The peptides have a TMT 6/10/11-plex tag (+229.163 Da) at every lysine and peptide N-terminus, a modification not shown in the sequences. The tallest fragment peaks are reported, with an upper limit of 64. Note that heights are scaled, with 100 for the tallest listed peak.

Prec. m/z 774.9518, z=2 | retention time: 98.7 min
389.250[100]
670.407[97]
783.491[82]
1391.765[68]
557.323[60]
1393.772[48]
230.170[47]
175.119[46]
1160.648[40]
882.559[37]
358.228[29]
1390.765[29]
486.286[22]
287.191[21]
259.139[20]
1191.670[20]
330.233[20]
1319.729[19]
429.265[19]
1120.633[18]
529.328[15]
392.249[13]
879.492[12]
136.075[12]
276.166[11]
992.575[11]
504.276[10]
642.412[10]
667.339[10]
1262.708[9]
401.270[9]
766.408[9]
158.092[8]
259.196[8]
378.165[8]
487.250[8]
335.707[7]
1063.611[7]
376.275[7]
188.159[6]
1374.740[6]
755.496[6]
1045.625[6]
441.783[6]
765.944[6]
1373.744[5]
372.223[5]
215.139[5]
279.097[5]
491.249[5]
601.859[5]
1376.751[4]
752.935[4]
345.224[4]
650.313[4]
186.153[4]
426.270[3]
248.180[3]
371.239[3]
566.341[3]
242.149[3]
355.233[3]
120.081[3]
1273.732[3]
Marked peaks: 175.119 = y1, 276.166 = y2, 389.250 = y3, 504.276 = y4, 667.339 = y5, 766.408 = y6, 879.492 = y7, 992.575 = y8, 1063.611 = y9, 1120.633 = y10, 1191.670 = y11, 1262.708 = y12, 287.191 = b1, 358.228 = b2, 429.265 = b3, 486.286 = b4, 557.323 = b5, 670.407 = b6, 783.491 = b7, 882.559 = b8, 1045.625 = b9, 1160.648 = b10, 1273.732 = b11, 158.092 = y1-NH3, 259.139 = y2-NH3, 371.239 = y3-H2O, 372.223 = y3-NH3, 487.250 = y4-NH3, 650.313 = y5-NH3, 259.196 = a1, 330.233 = a2, 401.270 = a3, 529.328 = a5, 642.412 = a6, 755.496 = a7, 765.944 = p-H2O(2+), 215.139 = internal-IT, 242.149 = internal-GAL, 279.097 = internal-YD, 355.233 = internal-GALL, 378.165 = internal-VYD, 491.249 = internal-LVYD, 136.075 = imm(Y), 230.170 = cleaved tag
Putative IDs:
#1 GAAGALLVYDITR, probability 99%
Mods: only the fixed ones
Formula: C67[13C]4H118N17[15N]O20
Mass error: +1.0 ppm
Backbone bonds with an ion: 12 of 12
From protein: Ras-related protein Rab-2 (Rab2, O18333)
Residues: 78-90
Measured neutral mass: 1547.889 Da
Order taken from the database: none

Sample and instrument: The sample is from Drosophila melanogaster. Recorded for this sample: run type: fraction series; strain: w1118; material: thorax (skeletal muscle), male; mixed conditions: age 1 week and 8 weeks; fraction: 2. For digestion, trypsin was used. Instrument: Orbitrap Fusion; fragmentation: HCD.